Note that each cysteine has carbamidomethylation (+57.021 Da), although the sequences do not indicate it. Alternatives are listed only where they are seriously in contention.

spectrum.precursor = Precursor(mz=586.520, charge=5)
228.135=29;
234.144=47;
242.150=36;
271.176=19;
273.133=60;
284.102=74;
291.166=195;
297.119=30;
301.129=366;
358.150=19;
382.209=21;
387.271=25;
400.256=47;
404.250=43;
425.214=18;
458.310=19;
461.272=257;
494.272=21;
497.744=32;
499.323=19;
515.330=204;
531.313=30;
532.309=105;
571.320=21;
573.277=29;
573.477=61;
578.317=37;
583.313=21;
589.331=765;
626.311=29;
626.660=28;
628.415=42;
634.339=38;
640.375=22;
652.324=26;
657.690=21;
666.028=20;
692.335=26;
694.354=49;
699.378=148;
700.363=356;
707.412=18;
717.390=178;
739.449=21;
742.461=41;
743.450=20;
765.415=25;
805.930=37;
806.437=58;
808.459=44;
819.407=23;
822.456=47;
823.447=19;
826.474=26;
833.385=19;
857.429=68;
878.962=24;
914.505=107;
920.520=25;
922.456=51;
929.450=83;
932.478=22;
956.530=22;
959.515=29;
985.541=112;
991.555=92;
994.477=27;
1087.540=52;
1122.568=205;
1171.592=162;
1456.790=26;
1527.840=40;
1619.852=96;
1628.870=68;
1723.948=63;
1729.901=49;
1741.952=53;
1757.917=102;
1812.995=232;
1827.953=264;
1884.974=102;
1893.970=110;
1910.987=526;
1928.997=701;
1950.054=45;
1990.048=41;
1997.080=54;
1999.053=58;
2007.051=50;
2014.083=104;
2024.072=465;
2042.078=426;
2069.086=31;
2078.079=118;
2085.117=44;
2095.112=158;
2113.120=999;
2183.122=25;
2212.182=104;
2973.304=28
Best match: YHGGESLIHKPTSLVHATLAVQGAGLGSK
Certainty: 99%
Next best: none in contention
Elemental formula: C130H210N38O39; Bond coverage: 17 of 28; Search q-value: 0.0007; Taxon: Nematostella vectensis; Observed mass: 2927.564 Da; Order not fixed by the main ion series: Y1-H2, G4-H9, P11-V15, S28-K29
Annotated peaks: 228.135 is internal VQ, 234.144 is y2, 242.150 is internal AGL, 273.133 is a2, 291.166 is y3, 301.129 is b2, 358.150 is b3, 404.250 is y4, 461.272 is y5, 497.744 is b9^2, 532.309 is y6, 571.320 is y7-H2O, 578.317 is y13-NH3^2, 589.331 is y7, 652.324 is b12-NH3^2, 699.378 is y8-H2O, 700.363 is y8-NH3, 717.390 is y8, 823.447 is b24^3, 878.962 is b16^2, 994.477 is b9, 1122.568 is b10, 1619.852 is b15, 1827.953 is b17, 1910.987 is b18-H2O, 1928.997 is b18, 2014.083 is a19, 2024.072 is b19-H2O, 2042.078 is b19, 2085.117 is a20, 2095.112 is b20-H2O, 2113.120 is b20, 2212.182 is b21

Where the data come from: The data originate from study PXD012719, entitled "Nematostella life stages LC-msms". Species sampled: Nematostella vectensis. Protein digestion was performed with trypsin. Analysis was carried out on Q Exactive. Processing: isotope clusters collapsed and converted to charge 1; other peaks left as measured.